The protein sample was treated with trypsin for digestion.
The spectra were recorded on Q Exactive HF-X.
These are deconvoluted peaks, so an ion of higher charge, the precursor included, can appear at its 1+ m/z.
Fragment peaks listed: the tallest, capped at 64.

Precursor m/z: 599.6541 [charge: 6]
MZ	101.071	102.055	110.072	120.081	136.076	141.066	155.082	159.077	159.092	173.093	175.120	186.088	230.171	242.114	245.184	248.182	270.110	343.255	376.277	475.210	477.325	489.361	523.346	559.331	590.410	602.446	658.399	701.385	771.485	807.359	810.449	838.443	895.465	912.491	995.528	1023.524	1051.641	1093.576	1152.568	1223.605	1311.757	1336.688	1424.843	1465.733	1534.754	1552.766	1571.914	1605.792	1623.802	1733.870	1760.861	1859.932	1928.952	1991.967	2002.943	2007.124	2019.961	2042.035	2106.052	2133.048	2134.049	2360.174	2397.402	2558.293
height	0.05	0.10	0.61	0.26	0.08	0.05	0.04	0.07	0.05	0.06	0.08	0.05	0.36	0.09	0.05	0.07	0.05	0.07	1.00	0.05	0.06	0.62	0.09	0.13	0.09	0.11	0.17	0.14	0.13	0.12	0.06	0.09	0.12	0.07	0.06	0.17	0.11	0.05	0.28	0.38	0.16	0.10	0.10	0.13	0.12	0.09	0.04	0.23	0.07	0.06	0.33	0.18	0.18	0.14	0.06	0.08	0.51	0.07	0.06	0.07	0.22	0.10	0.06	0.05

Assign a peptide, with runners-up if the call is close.
(+229.16)-LWGDHGQEALESAHVC(+57.02)LINATATGTEILK(+229.16) [0.99]

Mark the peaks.
101.071 = Imm-Q; 102.055 = Imm-E; 110.072 = Imm-H; 141.066 = int SA-H2O; 155.082 = int AT-H2O; 159.077 = int SA; 159.092 = Imm-W; 173.093 = int AT; 186.088 = int GQ; 230.171 = intact tag; 245.184 = y2 2+; 343.255 = b1; 376.277 = y1; 489.361 = y2; 602.446 = y3; 701.385 = b4; 810.449 = a5; 838.443 = b5; 895.465 = b6; 995.528 = a7; 1023.524 = b7; 1152.568 = b8; 1223.605 = b9; 1336.688 = b10; 1465.733 = b11; 1534.754 = b12-H2O; 1552.766 = b12; 1605.792 = b13-H2O; 1623.802 = b13; 1760.861 = b14; 1859.932 = b15; 1991.967 = a16; 2002.943 = b16-NH3; 2019.961 = b16; 2133.048 = b17; 2360.174 = b19

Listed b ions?
b1, b4, b5, b6, b7, b8, b9, b10, b11, b12, b13, b14, b15, b16, b17 and b19.

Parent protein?
NEDD8-activating enzyme E1 regulatory subunit (NAE1, Q13564), residues 19 to 47.